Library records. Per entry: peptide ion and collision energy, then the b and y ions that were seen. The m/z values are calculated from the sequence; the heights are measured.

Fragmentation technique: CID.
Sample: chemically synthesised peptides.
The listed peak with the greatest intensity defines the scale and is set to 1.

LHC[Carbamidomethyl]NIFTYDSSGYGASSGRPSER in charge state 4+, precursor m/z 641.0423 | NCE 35
251.1503 = 0.038 = b2
351.1881 = 0.038 = y6^2
393.1918 = 0.113 = b6^2
394.7041 = 0.057 = y7^2
438.2201 = 0.057 = y8^2
443.7156 = 0.132 = b7^2
473.7387 = 0.057 = y9^2
502.2494 = 0.528 = y10^2
525.2238 = 0.170 = b4
559.2484 = 0.245 = y16^3
582.7607 = 0.321 = b9^2
583.7811 = 0.415 = y11^2
592.9310 = 0.189 = y17^3
612.2918 = 1.000 = y12^2
626.2768 = 0.340 = b10^2
655.8078 = 0.509 = y13^2
669.7928 = 0.132 = b11^2
691.9743 = 0.038 = b19^3
698.3035 = 0.094 = b12^2
699.3239 = 0.698 = y14^2
701.3689 = 0.019 = y6
717.6628 = 0.076 = y20^3
756.8373 = 0.830 = y15^2
771.0063 = 0.132 = y21^3
779.8352 = 0.132 = b13^2
785.3763 = 0.132 = b6
808.3459 = 0.057 = b14^2
838.3690 = 0.415 = y16^2
843.8645 = 0.019 = b15^2
886.4240 = 0.113 = b7
887.3805 = 0.094 = b16^2
888.8928 = 0.490 = y17^2
962.4270 = 0.076 = y18^2
1037.4578 = 0.076 = b19^2
1049.4873 = 0.019 = b8

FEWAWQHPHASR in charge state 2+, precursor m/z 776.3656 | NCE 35
262.1510 = 0.020 = y2
277.1183 = 0.030 = b2
333.1881 = 0.050 = y3
463.1976 = 0.090 = b3
470.2470 = 0.050 = y4
509.7519 = 0.050 = y8^2
534.2347 = 0.170 = b4
545.2705 = 0.080 = y9^2
567.2997 = 1.000 = y5
638.3101 = 0.560 = y10^2
645.7938 = 0.030 = b10^2
702.8314 = 0.060 = y11^2
704.3587 = 0.570 = y6
720.3140 = 0.090 = b5
832.4172 = 0.310 = y7
848.3726 = 0.080 = b6
985.4315 = 0.470 = b7
1018.4966 = 0.360 = y8
1082.4843 = 0.030 = b8
1089.5337 = 0.120 = y9
1219.5432 = 0.070 = b9
1275.6130 = 0.040 = y10
1290.5803 = 0.080 = b10
1377.6123 = 0.030 = b11

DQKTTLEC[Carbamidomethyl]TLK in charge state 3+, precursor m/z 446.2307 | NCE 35
130.6021 = 0.011 = y2^2
147.1128 = 0.055 = y1
186.5975 = 0.011 = b3^2
244.0928 = 0.220 = b2
260.1969 = 0.044 = y2
261.1412 = 0.066 = y4^2
287.6452 = 0.044 = b5^2
325.6625 = 0.264 = y5^2
344.1872 = 0.198 = b6^2
361.2445 = 0.110 = y3
372.1878 = 0.099 = b3
382.2046 = 0.330 = y6^2
408.7085 = 0.253 = b7^2
432.7284 = 0.099 = y7^2
473.2354 = 0.044 = b4
483.2522 = 0.055 = y8^2
488.7238 = 0.055 = b8^2
521.2752 = 0.561 = y4
539.2477 = 0.132 = b9^2
547.2997 = 0.879 = y9^2
574.2831 = 0.253 = b5
595.7897 = 0.033 = b10^2
611.3290 = 0.044 = y10^2
650.3178 = 1.000 = y5
687.3672 = 0.099 = b6
763.4019 = 0.121 = y6
816.4098 = 0.011 = b7
864.4495 = 0.011 = y7

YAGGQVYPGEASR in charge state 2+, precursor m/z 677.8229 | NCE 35
235.1077 = 0.020 = b2
262.1510 = 0.010 = y2
292.1292 = 0.010 = b3
333.1881 = 0.040 = y3
349.1506 = 0.020 = b4
477.2092 = 0.100 = b5
519.2521 = 0.040 = y5
532.2620 = 0.020 = y10^2
560.7727 = 0.050 = y11^2
576.2776 = 0.280 = b6
596.2913 = 0.020 = y12^2
616.3049 = 1.000 = y6
739.3409 = 0.280 = b7
779.3682 = 0.880 = y7
836.3937 = 0.010 = b8
878.4366 = 0.370 = y8
1006.4952 = 0.060 = y9
1022.4578 = 0.040 = b10
1063.5167 = 0.030 = y10
1093.4949 = 0.020 = b11
1120.5382 = 0.090 = y11

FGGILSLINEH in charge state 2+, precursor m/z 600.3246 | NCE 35
205.0972 = 0.040 = b2
262.1186 = 0.150 = b3
285.1194 = 0.040 = y2
313.1689 = 0.020 = y5^2
375.2027 = 0.280 = b4
399.1623 = 0.300 = y3
413.2269 = 0.010 = y7^2
469.7689 = 0.020 = y8^2
488.2867 = 0.350 = b5
498.2797 = 0.030 = y9^2
512.2463 = 0.400 = y4
526.7904 = 0.020 = y10^2
575.3188 = 0.150 = b6
625.3304 = 0.290 = y5
688.4028 = 0.160 = b7
712.3624 = 0.860 = y6
801.4869 = 0.210 = b8
825.4465 = 1.000 = y7
915.5298 = 0.020 = b9
938.5306 = 0.030 = y8
995.5520 = 0.050 = y9
1044.5724 = 0.020 = b10
1052.5735 = 0.020 = y10

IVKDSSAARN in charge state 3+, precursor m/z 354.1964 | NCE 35
133.0608 = 0.010 = y1
180.6031 = 0.020 = y3^2
213.1598 = 0.130 = b2
216.1217 = 0.080 = y4^2
228.6445 = 0.030 = b4^2
259.6377 = 0.010 = y5^2
272.1605 = 0.020 = b5^2
289.1619 = 0.050 = y2
315.6765 = 0.060 = b6^2
360.1990 = 0.210 = y3
424.7147 = 1.000 = y8^2
431.2361 = 0.200 = y4
456.2816 = 0.040 = b4
464.7642 = 0.060 = b9^2
474.2489 = 0.750 = y9^2
518.2681 = 0.010 = y5
543.3137 = 0.010 = b5
630.3457 = 0.040 = b6
720.3271 = 0.020 = y7

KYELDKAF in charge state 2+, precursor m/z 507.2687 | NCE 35
166.0863 = 0.470 = y1
237.1234 = 0.220 = y2
292.1656 = 0.100 = b2
297.1683 = 0.020 = y5^2
325.1632 = 0.020 = b5^2
365.2183 = 0.150 = y3
389.2107 = 0.080 = b6^2
421.2082 = 0.110 = b3
424.7292 = 0.910 = b7^2
443.2213 = 0.080 = y7^2
480.2453 = 0.180 = y4
534.2922 = 0.100 = b4
593.3293 = 0.170 = y5
649.3192 = 0.380 = b5
722.3719 = 0.420 = y6
777.4141 = 0.550 = b6
848.4512 = 1.000 = b7
885.4352 = 0.970 = y7